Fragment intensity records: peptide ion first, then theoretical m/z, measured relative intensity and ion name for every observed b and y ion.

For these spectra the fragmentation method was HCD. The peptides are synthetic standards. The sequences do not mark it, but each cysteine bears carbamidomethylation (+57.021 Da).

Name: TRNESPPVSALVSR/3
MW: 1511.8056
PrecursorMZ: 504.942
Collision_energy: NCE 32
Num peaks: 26
175.119 10 y1
237.655 2 y4 2+
258.156 2 b2
262.151 9 y2
294.640 10 b5 2+
343.167 46 b6 2+
361.219 24 y3
372.199 1 b3
391.693 29 b7 2+
414.751 7 y8 2+
441.227 7 b8 2+
463.277 25 y9 2+
474.303 29 y4
484.743 3 b9 2+
501.242 11 b4
520.262 3 b10 2+
545.341 22 y5
588.274 75 b5
632.373 100 y6
685.326 5 b6
731.441 23 y7
828.494 39 y8
881.448 8 b8
925.547 3 y9
968.480 2 b9
1039.517 4 b10

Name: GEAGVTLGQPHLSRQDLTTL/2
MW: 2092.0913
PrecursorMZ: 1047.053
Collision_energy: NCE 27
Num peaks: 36
187.071 5 b2
233.150 4 y2
258.108 5 b3
315.130 14 b4
334.197 2 y3
414.198 14 b5
515.246 11 b6
592.325 3 y10 2+
628.330 13 b7
640.852 5 y11 2+
685.352 7 b8
702.373 8 b14 2+
733.392 5 y13 2+
766.402 4 b15 2+
789.934 5 y14 2+
813.410 17 b9
823.916 21 b16 2+
840.457 14 y15 2+
846.468 7 y7
880.458 24 b17 2+
889.992 3 y16 2+
918.502 8 y17 2+
930.982 25 b18 2+
933.500 24 y8
954.021 12 y18 2+
981.506 15 b19 2+
1046.584 13 y9
1160.606 12 b12
1183.643 5 y10
1247.638 4 b13
1280.696 100 y11
1403.739 4 b14
1408.754 8 y12
1465.776 36 y13
1578.860 10 y14
1679.907 11 y15

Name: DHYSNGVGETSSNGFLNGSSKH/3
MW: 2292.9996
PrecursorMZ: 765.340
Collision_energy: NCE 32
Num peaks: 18
156.077 100 y1
253.093 58 b2
371.204 8 y3
416.156 27 b3
458.236 5 y4
515.257 19 y5
629.300 30 y6
674.253 26 b6
703.284 8 b14 2+
742.384 30 y7
773.321 35 b7
830.343 17 b8
939.932 7 y19 2+
946.474 17 y9
959.385 16 b9
1060.517 9 y10
1147.549 13 y11
1234.581 6 y12